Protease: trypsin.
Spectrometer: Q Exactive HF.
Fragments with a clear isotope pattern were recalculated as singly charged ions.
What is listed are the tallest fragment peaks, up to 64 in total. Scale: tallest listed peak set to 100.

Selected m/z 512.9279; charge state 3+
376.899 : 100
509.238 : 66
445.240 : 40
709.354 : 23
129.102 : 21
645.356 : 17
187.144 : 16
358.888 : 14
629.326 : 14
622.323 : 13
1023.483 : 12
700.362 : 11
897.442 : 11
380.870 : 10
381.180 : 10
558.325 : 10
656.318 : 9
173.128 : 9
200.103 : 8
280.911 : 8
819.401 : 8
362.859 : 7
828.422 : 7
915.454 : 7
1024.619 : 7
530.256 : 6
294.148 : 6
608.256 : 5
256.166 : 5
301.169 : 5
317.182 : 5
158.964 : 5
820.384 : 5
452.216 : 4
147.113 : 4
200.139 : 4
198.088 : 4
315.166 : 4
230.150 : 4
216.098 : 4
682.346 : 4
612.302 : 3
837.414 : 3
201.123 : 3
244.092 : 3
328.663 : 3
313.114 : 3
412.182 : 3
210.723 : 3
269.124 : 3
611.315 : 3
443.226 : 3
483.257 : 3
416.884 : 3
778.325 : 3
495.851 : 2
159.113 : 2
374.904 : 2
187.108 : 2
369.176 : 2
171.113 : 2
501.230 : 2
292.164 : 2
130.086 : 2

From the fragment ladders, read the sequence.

Precursor: m/z 512.9279; charge: 3+; neutral mass: 1535.762 Da.

y series, reading in from the C-terminus, initial value water plus a proton (19.018):
y1 147.113: +128.095 = K
y2 294.148: +147.035 = M(+15.99)
y3 381.180: +87.032 = S
y4 452.216: +71.036 = A
y5 509.238: +57.022 = G
y6 622.323: +113.085 = L/I
y7 709.354: +87.031 = S
y8 837.414: +128.060 = Q
What remains between the final y ion and the whole peptide (MH+)? 699.36 = an open gap

b-ion series, N-terminus onward, starting at 1.007 (a proton):
b2 200.139: +199.132 = a gap that could be A + K
b3 315.166: +115.027 = D
b4 443.226: +128.060 = Q
b5 530.256: +87.030 = S
b6 629.326: +99.070 = V
b7 700.362: +71.036 = A
b8 828.422: +128.060 = Q
b9 915.454: +87.032 = S

Combined: [199.132]DQSVAQSLGASM[Oxidation]K. These steps give only the mass of each gap. L = Leu or Ile.

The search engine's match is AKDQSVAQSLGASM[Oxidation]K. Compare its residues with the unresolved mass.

199.132: AK, 199.132 by calculation
The peptide's calculated mass is 1535.761 Da.

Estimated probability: 0.99
Fragment ions:
- y(1), 147.113
- y(2), 294.148
- y(3), 381.180
- y(4), 452.216
- y(5), 509.238
- y(6), 622.323
- y(7), 709.354
- y(8), 837.414
- b(2), 200.139
- b(3), 315.166
- b(4), 443.226
- b(5), 530.256
- b(6), 629.326
- b(7), 700.362
- b(8), 828.422
- b(9), 915.454
- y(1)-18, 129.102
- y(1)-17, 130.086
- y(2)-64, 230.150
- y(3)-64, 317.182
- y(5)-64, 445.240
- y(6)-64, 558.325
- y(7)-64, 645.356
- y(8)-18, 819.401
- y(8)-17, 820.384
- b(6)-18, 611.315
- b(6)-17, 612.302
- b(7)-18, 682.346
- b(9)-18, 897.442
- int. GAS-18, 198.088
- int. GAS, 216.098